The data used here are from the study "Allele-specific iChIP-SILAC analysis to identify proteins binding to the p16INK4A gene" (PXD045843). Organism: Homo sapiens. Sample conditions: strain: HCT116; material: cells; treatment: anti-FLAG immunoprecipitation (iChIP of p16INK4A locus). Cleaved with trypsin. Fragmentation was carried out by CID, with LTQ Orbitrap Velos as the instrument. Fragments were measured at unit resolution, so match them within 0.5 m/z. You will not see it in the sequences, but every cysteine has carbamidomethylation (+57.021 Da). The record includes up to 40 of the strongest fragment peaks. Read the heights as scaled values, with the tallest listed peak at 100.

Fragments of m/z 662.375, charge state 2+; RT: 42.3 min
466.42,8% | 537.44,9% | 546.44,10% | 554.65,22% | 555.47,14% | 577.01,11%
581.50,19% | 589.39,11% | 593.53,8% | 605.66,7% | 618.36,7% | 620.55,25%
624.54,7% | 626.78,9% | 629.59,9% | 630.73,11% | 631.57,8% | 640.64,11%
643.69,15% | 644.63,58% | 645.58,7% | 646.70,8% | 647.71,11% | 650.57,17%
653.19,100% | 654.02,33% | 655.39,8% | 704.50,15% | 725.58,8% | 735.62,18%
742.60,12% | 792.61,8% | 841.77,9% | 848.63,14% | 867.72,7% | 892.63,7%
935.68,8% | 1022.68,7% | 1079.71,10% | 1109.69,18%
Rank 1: LTSSSIDPGLSIK[+6.0201]
ID confidence: secure
Also possible: none
Intensity explained: 37%
Backbone bonds with an ion: 7 of 12
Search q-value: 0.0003
Species: Homo sapiens
Measured neutral mass: 1322.735 Da
Order not fixed by the main ion series: L1-T2, P8-G9, L10-K13
Peak annotations:
mz,ion
466.42,y4
589.39,b6
620.55,y6
653.19,parent-H2O++
704.50,b7
735.62,y7
848.63,y8
935.68,y9
1022.68,y10
1109.69,y11